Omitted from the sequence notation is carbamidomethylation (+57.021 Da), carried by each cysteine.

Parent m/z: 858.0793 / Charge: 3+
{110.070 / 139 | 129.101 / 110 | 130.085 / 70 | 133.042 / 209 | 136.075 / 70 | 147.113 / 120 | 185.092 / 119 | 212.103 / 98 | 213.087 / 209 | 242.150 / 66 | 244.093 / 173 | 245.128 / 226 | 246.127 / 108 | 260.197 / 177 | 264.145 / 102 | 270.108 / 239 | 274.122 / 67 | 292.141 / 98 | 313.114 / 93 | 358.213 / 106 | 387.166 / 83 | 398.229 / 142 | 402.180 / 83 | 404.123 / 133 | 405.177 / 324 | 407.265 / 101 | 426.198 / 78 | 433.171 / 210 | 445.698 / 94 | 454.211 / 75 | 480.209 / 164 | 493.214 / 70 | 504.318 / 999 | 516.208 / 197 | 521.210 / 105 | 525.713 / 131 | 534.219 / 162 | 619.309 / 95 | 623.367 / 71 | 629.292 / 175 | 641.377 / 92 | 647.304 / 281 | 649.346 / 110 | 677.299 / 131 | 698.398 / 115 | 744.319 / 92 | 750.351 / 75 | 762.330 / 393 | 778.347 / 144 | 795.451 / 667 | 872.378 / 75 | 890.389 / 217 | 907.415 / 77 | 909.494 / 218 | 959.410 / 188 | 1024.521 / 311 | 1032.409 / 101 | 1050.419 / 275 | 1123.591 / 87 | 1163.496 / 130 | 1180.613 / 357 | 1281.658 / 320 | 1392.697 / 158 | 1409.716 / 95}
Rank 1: PN(deam)GYTLDQCIQTGVDNPGHPFIK (confidence 99%)
Share of listed intensity explained: 85%; Cleavages seen: 21 of 22; Source protein: Creatine kinase S-type, mitochondrial (CKMT2, P17540); Species: Homo sapiens; Observed mass: 2571.216 Da; Residues whose order the peaks leave open: P1-N2
Fragment matches: 110.070 (imm. H), 129.101 (y1-H2O), 130.085 (y1-NH3), 133.042 (imm. C(cam)), 136.075 (imm. Y), 147.113 (y1), 185.092 (a2), 212.103 (int. NP), 213.087 (b2), 242.150 (int. IQ), 244.093 (int. DQ), 245.128 (int. PF), 246.127 (int. CI-CO), 260.197 (y2), 270.108 (b3), 274.122 (int. CI), 292.141 (int. PGH), 358.213 (int. PFI), 398.229 (y7 2+), 402.180 (int. QCI), 404.123 (int. DQC), 405.177 (a4), 407.265 (y3), 426.198 (int. VDNP), 433.171 (b4), 504.318 (y4), 516.208 (b5-H2O), 534.219 (b5), 619.309 (a6), 629.292 (b6-H2O), 641.377 (y5), 647.304 (b6), 649.346 (int. PGHPFI), 698.398 (y6), 744.319 (b7-H2O), 762.330 (b7), 795.451 (y7), 872.378 (b8-H2O), 890.389 (b8), 909.494 (y8), 1024.521 (y9), 1032.409 (b9-H2O), 1050.419 (b9), 1123.591 (y10), 1163.496 (b10), 1180.613 (y11), 1281.658 (y12), 1392.697 (y13-NH3), 1409.716 (y13)

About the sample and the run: Taxon: Homo sapiens. Conditions of this sample: clinical group: histologically normal; time: adult; material: heart; extract: SDS-PAGE gel protein fractionation; method: gel fractionation, LTQ Orbitrap Elite; fraction: 14. Fragmentation used: HCD.